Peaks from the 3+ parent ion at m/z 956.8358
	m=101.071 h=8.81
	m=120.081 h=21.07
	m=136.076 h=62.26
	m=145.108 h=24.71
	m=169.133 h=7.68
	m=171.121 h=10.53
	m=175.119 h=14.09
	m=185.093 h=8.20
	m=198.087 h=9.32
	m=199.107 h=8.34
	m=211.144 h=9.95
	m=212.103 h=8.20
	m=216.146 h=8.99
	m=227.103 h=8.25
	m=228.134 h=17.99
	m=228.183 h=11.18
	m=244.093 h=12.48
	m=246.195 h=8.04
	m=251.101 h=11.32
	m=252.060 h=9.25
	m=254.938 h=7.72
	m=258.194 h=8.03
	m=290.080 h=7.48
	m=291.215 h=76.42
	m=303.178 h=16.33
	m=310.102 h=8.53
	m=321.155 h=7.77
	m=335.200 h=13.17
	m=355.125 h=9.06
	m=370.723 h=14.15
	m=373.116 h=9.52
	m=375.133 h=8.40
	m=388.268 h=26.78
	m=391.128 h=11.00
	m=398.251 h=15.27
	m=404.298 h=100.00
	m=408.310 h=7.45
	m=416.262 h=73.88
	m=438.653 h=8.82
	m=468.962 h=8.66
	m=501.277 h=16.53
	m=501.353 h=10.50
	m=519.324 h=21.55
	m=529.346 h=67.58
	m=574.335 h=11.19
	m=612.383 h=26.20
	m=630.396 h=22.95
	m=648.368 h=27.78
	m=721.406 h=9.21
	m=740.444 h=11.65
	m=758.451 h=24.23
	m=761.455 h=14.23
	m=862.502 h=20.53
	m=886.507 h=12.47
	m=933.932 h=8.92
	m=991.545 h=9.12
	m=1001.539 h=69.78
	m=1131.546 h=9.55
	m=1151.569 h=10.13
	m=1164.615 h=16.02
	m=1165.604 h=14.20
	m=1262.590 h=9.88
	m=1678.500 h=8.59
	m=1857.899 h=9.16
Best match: (itraq4)-ASLLTQQDYVNLVQC(cam)ETLEDLK(itraq4) (confidence 0.99)
Formula: C119[13C]6H206N30[15N]2O42S
Monoisotopic mass: 2867.4830 Da
Precursor error: +0.9 ppm
Bonds covered: 16 of 21
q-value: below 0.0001
Protein match: V-type proton ATPase subunit d 2 (Atp6v0d2, Q80SY3)
Taxon: Mus musculus
Neutral mass: 2867.486 Da
Assigned peaks: 291.215 (y1); 404.298 (y2); 519.324 (y3); 648.368 (y4); 761.455 (y5); 862.502 (y6); 991.545 (y7); 1151.569 (y8); 216.146 (b1); 303.178 (b2); 416.262 (b3); 529.346 (b4); 630.396 (b5); 758.451 (b6); 886.507 (b7); 1001.539 (b8); 1262.590 (y9-NH3); 398.251 (b3-H2O); 612.383 (b5-H2O); 740.444 (b6-H2O); 388.268 (a3); 501.353 (a4); 228.134 (NL internal); 244.093 (QD internal); 290.080 (C(cam)E internal); 373.116 (C(cam)ET-H2O internal); 391.128 (C(cam)ET internal); 101.071 (Imm-Q); 136.076 (Imm-Y); 145.108 (tag ion)

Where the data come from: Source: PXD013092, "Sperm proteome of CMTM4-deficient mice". Sample origin: Mus musculus. Recorded for this sample: material: sperm; itraq mix: Cmtm4 knockout and wild type. Protease for the digest: trypsin. The mass spectrometer used for acquisition was Q Exactive.